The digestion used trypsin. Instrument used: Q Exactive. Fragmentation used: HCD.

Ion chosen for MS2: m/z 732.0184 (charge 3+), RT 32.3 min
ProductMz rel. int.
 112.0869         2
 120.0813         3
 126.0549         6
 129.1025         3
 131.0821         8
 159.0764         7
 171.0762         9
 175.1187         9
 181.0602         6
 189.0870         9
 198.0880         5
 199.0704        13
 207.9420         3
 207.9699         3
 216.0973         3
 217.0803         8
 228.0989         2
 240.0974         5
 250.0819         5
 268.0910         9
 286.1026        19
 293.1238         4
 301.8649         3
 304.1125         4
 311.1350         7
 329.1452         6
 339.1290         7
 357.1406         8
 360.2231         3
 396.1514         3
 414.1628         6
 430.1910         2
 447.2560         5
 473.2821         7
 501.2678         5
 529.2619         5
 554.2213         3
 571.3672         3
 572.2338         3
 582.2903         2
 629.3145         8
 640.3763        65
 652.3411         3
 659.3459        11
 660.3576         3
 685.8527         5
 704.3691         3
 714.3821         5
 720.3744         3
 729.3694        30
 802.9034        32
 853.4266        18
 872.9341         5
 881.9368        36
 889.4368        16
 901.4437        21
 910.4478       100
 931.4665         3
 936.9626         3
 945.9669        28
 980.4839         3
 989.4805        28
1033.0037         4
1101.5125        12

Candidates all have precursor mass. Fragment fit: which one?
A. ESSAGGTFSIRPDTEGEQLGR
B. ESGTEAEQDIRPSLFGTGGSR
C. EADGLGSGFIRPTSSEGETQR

It is A, ESSAGGTFSIRPDTEGEQLGR. Matched b and y ions stand at 17 for A, 5 for B and 2 for C.

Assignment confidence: confident, 99%
Assignments:
  112.0869 imm R-NH3
  120.0813 imm F
  131.0821 int(SA-CO)
  159.0764 int(SA)
  175.1187 y1
  189.0870 a2
  198.0880 int(SAG-H2O)
  199.0704 b2-H2O
  216.0973 int(SAG)
  217.0803 b2
  286.1026 b3-H2O
  304.1125 b3
  357.1406 b4-H2O
  414.1628 b5-H2O
  473.2821 y4
  572.2338 b7-H2O
  629.3145 y11²⁺
  659.3459 y6
  685.8527 y12²⁺
  729.3694 y13²⁺
  802.9034 y14²⁺
  853.4266 y15²⁺
  872.9341 y16-H2O²⁺
  881.9368 y16²⁺
  889.4368 y8
  901.4437 y17-H2O²⁺
  910.4478 y17²⁺
  936.9626 y18-H2O²⁺
  945.9669 y18²⁺
  980.4839 y19-H2O²⁺
  989.4805 y19²⁺
  1033.0037 y20²⁺
  1101.5125 y10